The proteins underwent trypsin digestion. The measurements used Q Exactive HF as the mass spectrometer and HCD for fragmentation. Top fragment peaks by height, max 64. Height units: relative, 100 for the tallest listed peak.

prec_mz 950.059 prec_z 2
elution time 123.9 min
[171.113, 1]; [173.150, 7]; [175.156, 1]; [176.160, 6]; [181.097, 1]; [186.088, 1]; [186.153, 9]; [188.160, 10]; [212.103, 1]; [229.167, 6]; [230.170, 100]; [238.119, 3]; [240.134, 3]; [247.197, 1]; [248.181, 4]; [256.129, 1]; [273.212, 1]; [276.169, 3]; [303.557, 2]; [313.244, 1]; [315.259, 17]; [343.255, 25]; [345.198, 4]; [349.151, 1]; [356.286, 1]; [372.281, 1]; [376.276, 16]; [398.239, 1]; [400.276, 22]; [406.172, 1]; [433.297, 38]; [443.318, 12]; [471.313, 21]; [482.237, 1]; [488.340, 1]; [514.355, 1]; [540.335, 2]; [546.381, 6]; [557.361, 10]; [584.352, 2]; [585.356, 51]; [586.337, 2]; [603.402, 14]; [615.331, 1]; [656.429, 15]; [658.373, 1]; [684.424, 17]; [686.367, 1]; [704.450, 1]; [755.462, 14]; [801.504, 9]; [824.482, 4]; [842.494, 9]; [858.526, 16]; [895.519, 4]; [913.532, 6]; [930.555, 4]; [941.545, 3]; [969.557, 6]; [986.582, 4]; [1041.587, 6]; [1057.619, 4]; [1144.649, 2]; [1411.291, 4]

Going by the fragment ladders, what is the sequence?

Precursor m/z 950.059 at 2+ works out to 1898.103 Da neutral mass.

y series, C-terminal end first, starting from the mass of water plus a proton (19.018):
y1 376.276: +357.258 = K(+229.16)
y2 433.297: +57.021 = G
y3 546.381: +113.084 = L/I
y4 603.402: +57.021 = G
y5 704.450: +101.048 = T
y6 801.504: +97.054 = P
y7 858.526: +57.022 = G
y8 986.582: +128.056 = Q
y9 1057.619: +71.037 = A
y10 1144.649: +87.030 = S
MH+ - last y ion: 754.46 = residues not identified by this step

b series read N-terminus first; origin at a proton (1.007):
b1 343.255: +342.248 = L/I with the terminal +229.16
b2 400.276: +57.021 = G
b3 471.313: +71.037 = A
b4 585.356: +114.043 = N
b5 684.424: +99.068 = V
b6 755.462: +71.038 = A
b7 842.494: +87.032 = S
b8 913.532: +71.038 = A
b9 1041.587: +128.055 = Q

The match is (+229.16)-LGANVASAQGPTGLGK(+229.16) (calculated mass 1898.099 Da). The masses do not tell L from I, so that choice is not read from the ladders.

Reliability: 99%
Ion assignments: 171.113: internal VA; 186.088: internal AN; 230.170: tag ion; 238.119: internal GPT-18; 256.129: internal GPT; 315.259: a1; 343.255: b1; 372.281: a2; 376.276: y1; 400.276: b2; 433.297: y2; 443.318: a3; 471.313: b3; 546.381: y3; 557.361: a4; 585.356: b4; 603.402: y4; 656.429: a5; 684.424: b5; 704.450: y5; 755.462: b6; 801.504: y6; 824.482: b7-18; 842.494: b7; 858.526: y7; 895.519: b8-18; 913.532: b8; 941.545: p-17^2; 969.557: y8-17; 986.582: y8; 1041.587: b9; 1057.619: y9; 1144.649: y10